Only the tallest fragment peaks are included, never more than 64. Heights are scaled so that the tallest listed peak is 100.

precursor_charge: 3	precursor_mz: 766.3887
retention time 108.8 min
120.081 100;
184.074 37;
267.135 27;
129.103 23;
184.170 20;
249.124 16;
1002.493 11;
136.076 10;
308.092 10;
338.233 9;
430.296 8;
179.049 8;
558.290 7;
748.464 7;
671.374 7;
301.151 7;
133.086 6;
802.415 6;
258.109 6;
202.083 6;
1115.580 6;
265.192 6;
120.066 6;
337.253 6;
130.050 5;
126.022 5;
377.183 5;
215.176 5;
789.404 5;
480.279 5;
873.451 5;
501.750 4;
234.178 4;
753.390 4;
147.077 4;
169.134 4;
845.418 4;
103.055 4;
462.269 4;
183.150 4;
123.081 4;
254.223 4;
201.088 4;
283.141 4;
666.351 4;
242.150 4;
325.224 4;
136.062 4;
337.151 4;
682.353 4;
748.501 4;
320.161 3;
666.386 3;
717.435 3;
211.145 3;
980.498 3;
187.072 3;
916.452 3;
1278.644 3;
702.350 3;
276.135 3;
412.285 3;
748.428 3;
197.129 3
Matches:
1. NSVKEIMAEIYKNGPVEGAFT | high
Elemental formula: C102H161N25O33S
Calculated mass: 2296.1409 Da
Intensity explained: 60%
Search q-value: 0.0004
Protein: Cathepsin B (Ctsb, P10605)
Species: Mus musculus
Precursor neutral mass: 2296.144 Da
Order taken from the database: N1-S2, K4-E5, K12-G14, P15-G18
Annotation:
120.081 100 [immonium F];
184.074 37 [b2-H2O];
267.135 27 [y2];
129.103 23 [n/a];
184.170 20 [n/a];
249.124 16 [y2-H2O];
1002.493 11 [b9];
136.076 10 [immonium Y];
308.092 10 [n/a];
338.233 9 [n/a];
430.296 8 [n/a];
179.049 8 [n/a];
558.290 7 [b5];
748.464 7 [n/a];
671.374 7 [b6];
301.151 7 [b3];
133.086 6 [n/a];
802.415 6 [b7];
258.109 6 [internal EGA];
202.083 6 [b2];
1115.580 6 [b10];
265.192 6 [n/a];
120.066 6 [y1];
337.253 6 [n/a];
130.050 5 [n/a];
126.022 5 [n/a];
377.183 5 [y4-H2O];
215.176 5 [n/a];
789.404 5 [b14^2+];
480.279 5 [n/a];
873.451 5 [b8];
501.750 4 [b9^2+];
234.178 4 [n/a];
753.390 4 [n/a];
147.077 4 [n/a];
169.134 4 [internal PV-CO];
845.418 4 [n/a];
103.055 4 [n/a];
462.269 4 [n/a];
183.150 4 [n/a];
123.081 4 [n/a];
254.223 4 [n/a];
201.088 4 [internal AE];
283.141 4 [b3-H2O];
666.351 4 [n/a];
242.150 4 [n/a];
325.224 4 [n/a];
136.062 4 [n/a];
337.151 4 [n/a];
682.353 4 [n/a];
748.501 4 [n/a];
320.161 3 [y3-H2O];
666.386 3 [n/a];
717.435 3 [n/a];
211.145 3 [n/a];
980.498 3 [b18^2+];
187.072 3 [internal EG];
916.452 3 [n/a];
1278.644 3 [b11];
702.350 3 [y7-H2O];
276.135 3 [internal GAF];
412.285 3 [n/a];
748.428 3 [n/a];
197.129 3 [internal PV]

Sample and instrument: Biological source: Mus musculus. Heat-stabilized tissue extracted with 0.5% acetic acid or 6 M urea, 10 kDa MWCO filtration, C8 StageTips, no reduction/alkylation; nano-LC C18 160 min gradient on Q Exactive/QE HF, top6 HCD DDA. Prep note: protease digestion skipped. Precursors were fragmented using HCD.